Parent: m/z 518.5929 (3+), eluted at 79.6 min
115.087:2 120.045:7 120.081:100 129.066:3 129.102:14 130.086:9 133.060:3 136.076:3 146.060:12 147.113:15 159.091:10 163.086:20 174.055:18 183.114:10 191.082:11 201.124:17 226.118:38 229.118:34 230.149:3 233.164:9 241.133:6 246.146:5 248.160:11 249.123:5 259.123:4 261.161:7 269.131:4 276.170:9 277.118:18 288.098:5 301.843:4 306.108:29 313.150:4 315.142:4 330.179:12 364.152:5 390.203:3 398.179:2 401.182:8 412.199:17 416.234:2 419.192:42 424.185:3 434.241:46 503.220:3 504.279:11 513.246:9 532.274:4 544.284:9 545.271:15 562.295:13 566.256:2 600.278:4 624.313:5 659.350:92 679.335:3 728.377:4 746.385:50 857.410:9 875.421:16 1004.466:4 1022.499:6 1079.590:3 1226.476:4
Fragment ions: {"imm(F)": 120.081, "y_5": 659.350, "y_6": 746.385, "y_3": 434.241, "b_3": 419.192, "internal PQ": 226.118, "b_2": 229.118, "internal DW[Trp->Kynurenin]": 306.108, "internal FE": 277.118, "a_2": 201.124, "internal PQW": 412.199, "y_7": 875.421, "y_4-NH3": 545.271, "y_1": 147.113, "y_1-H2O": 129.102, "y_4": 562.295, "y_5(2+)": 330.179, "a_4": 504.279, "y_2": 248.160, "imm(W)": 159.091, "y_1-NH3": 130.086, "y_7-H2O": 857.410, "internal IF-CO": 233.164, "internal PQWT": 513.246, "y_4-H2O": 544.284, "b_3-H2O": 401.182, "internal IF": 261.161, "y_8": 1022.499, "internal FE-CO": 249.123, "internal FES": 364.152, "b_4": 532.274, "internal SPQ": 313.150, "y_8-H2O": 1004.466, "y_6-H2O": 728.377, "internal QW": 315.142, "internal IFE": 390.203, "b_5": 679.335, "y_2-H2O": 230.149, "internal DW[Trp->Kynurenin]IF": 566.256, "y_3-H2O": 416.234}
Candidate: LDW[Trp->Kynurenin]IFESPQWTK
Match probability: 0.90
Molecular formula: C74H104N16O21 | Calculated mass: 1552.7562 Da | Mass error: +0.4 ppm | Backbone bonds with an ion: 10 of 11 | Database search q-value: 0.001 | Source protein: Calpain catalytic domain-containing protein (SMACR_04079, A0A8S8ZMG9) | Location: 188-199 | Measured neutral mass: 1552.757 Da

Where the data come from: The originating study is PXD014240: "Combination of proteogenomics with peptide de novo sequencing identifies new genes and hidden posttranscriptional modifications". The sample was prepared from Sordaria macrospora. The sample: strain: R19027 (wild type); genotype: wild type; genome: PRJNA391581; material: mycelium; time: 7 days; medium: BMM liquid medium; method: trypsin digestion, pH 8. Peptides were generated by digestion with trypsin.